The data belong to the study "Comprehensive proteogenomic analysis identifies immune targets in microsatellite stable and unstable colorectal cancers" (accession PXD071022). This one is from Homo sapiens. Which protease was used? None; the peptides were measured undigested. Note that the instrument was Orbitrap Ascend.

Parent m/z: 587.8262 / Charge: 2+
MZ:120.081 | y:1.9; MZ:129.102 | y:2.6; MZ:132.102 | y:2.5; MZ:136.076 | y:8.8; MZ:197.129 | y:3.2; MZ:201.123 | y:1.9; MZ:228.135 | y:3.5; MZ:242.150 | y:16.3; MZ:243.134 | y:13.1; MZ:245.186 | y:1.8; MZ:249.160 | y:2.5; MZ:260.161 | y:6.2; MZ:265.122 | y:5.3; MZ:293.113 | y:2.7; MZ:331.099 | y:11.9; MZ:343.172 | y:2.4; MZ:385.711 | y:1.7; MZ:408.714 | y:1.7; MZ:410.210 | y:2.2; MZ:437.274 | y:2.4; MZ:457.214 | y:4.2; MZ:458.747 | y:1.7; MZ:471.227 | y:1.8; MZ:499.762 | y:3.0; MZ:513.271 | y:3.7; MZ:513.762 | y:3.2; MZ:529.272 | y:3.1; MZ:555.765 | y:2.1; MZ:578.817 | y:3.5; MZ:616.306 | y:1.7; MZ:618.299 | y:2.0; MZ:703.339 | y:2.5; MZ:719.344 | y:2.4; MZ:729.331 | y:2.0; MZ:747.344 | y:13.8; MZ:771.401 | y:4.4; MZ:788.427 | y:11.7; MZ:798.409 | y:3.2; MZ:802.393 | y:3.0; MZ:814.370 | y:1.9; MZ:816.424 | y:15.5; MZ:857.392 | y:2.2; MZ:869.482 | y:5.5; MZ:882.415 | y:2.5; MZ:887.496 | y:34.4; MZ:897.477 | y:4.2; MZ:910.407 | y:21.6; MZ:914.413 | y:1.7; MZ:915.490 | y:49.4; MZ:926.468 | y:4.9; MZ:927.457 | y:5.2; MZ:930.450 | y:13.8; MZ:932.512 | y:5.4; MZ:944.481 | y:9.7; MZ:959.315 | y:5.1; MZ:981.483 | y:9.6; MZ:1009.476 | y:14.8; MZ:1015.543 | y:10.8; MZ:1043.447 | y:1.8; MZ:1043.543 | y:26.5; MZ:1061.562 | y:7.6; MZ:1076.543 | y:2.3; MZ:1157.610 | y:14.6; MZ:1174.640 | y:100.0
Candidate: REKDSSLVQL
Confidence in the match: 0.99
Modifications: none; Formula: C49H87N15O18; Theoretical neutral mass: 1173.6354 Da; Explained intensity: 56%; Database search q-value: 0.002; Protein: Calcium-binding and coiled-coil domain-containing protein 1 (CALCOCO1, Q9P1Z2)
Fragment annotation: {"132.102": "y1", "260.161": "y2", "529.272": "b4", "616.306": "b5", "703.339": "b6", "816.424": "b7", "408.714": "b7++", "915.490": "b8", "1043.543": "b9", "242.150": "y2-H2O", "243.134": "y2-NH3", "798.409": "b7-H2O", "897.477": "b8-H2O", "513.271": "b9-H2O++", "513.762": "b9-NH3++", "788.427": "a7", "887.496": "a8", "578.817": "prec-H2O++", "1174.640": "prec"}